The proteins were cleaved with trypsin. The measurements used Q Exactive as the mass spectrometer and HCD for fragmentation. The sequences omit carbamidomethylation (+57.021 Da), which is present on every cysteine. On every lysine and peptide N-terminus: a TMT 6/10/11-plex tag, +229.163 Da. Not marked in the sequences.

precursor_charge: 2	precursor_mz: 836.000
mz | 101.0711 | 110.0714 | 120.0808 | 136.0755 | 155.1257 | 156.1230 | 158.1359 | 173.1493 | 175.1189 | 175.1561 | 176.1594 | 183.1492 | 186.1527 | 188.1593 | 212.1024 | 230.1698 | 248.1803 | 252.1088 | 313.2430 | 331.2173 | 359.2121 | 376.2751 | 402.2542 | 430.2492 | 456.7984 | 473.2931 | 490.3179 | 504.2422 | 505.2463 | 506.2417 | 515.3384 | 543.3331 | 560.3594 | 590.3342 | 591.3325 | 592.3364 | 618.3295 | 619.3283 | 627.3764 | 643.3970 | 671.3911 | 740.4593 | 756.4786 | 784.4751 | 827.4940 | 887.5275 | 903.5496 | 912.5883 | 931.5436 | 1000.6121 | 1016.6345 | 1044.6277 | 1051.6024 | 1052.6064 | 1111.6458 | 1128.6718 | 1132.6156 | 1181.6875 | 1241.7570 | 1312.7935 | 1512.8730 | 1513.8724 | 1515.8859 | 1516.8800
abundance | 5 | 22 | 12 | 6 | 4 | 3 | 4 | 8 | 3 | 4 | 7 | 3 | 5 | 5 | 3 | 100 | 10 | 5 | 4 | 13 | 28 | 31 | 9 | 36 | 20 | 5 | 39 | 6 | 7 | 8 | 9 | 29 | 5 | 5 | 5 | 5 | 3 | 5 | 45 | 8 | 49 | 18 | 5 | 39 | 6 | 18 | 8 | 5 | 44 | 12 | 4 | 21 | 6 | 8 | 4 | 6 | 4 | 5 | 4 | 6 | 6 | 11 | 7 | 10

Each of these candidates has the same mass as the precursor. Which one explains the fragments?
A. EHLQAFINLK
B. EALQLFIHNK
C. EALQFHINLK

Final answer: B, EALQLFIHNK. Ion matches (b and y): 3 for A, 17 for B and 9 for C.

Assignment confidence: 99%
Labelled peaks:
immonium Q	101.0711
immonium H	110.0714
immonium F	120.0808
tag ion	230.1698
int. HN	252.1088
a1	331.2173
b1	359.2121
y1	376.2751
a2	402.2542
b2	430.2492
y2-NH3	473.2931
y2	490.3179
a3	515.3384
b3	543.3331
y3	627.3764
a4	643.3970
b4	671.3911
y4	740.4593
a5	756.4786
b5	784.4751
parent-NH3++	827.4940
y5	887.5275
a6	903.5496
b6	931.5436
y6	1000.6121
a7	1016.6345
b7	1044.6277
y7-NH3	1111.6458
y7	1128.6718
b8	1181.6875
y8	1241.7570
y9	1312.7935